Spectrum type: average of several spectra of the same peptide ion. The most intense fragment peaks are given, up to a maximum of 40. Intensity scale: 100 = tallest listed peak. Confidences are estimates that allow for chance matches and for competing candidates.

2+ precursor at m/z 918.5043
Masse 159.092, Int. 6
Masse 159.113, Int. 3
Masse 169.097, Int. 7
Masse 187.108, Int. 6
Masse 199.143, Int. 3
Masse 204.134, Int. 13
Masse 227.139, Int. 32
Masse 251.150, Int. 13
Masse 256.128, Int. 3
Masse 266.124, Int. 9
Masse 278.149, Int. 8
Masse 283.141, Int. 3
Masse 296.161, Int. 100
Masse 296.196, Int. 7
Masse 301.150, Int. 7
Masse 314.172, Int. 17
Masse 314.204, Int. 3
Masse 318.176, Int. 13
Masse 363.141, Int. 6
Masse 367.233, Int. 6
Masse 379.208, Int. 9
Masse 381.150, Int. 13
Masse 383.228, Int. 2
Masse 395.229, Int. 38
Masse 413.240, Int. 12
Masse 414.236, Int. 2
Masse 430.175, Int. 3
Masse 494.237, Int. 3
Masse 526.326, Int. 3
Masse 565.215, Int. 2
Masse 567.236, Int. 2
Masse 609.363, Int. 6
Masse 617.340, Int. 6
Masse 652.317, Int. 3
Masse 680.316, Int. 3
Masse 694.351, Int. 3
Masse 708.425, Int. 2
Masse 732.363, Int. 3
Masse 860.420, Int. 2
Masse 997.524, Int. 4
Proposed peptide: V[Formyl]VSVLTVLHQDWLNGK (very strong, 99%)
Mods: formylation on V1
Monoisotopic mass: 1834.9941 Da
Share of listed intensity explained: 86%
Backbone bonds with an ion: 9 of 15
Residues whose order the peaks leave open: V1-V2, T6-H9, W12-L13, G15-K16
Fragment annotation:
Masse 159.092, Int. 6 "immonium W"
Masse 159.113, Int. 3 "?"
Masse 169.097, Int. 7 "?"
Masse 187.108, Int. 6 "y2-NH3"
Masse 199.143, Int. 3 "a2"
Masse 204.134, Int. 13 "y2"
Masse 227.139, Int. 32 "b2"
Masse 251.150, Int. 13 "int LH"
Masse 256.128, Int. 3 "?"
Masse 266.124, Int. 9 "int HQ"
Masse 278.149, Int. 8 "?"
Masse 283.141, Int. 3 "?"
Masse 296.161, Int. 100 "b3-H2O"
Masse 296.196, Int. 7 "int VLT-H2O"
Masse 301.150, Int. 7 "y3-NH3"
Masse 314.172, Int. 17 "b3"
Masse 314.204, Int. 3 "int VLT"
Masse 318.176, Int. 13 "y3"
Masse 363.141, Int. 6 "?"
Masse 367.233, Int. 6 "?"
Masse 379.208, Int. 9 "int LHQ"
Masse 381.150, Int. 13 "int HQD"
Masse 383.228, Int. 2 "?"
Masse 395.229, Int. 38 "b4-H2O"
Masse 413.240, Int. 12 "b4"
Masse 414.236, Int. 2 "y4-NH3"
Masse 430.175, Int. 3 "int QDW"
Masse 494.237, Int. 3 "int LHQD"
Masse 526.326, Int. 3 "b5"
Masse 565.215, Int. 2 "?"
Masse 567.236, Int. 2 "int HQDW"
Masse 609.363, Int. 6 "b6-H2O"
Masse 617.340, Int. 6 "y5"
Masse 652.317, Int. 3 "?"
Masse 680.316, Int. 3 "?"
Masse 694.351, Int. 3 "?"
Masse 708.425, Int. 2 "b7-H2O"
Masse 732.363, Int. 3 "y6"
Masse 860.420, Int. 2 "y7"
Masse 997.524, Int. 4 "?"

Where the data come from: The method of fragmentation was HCD.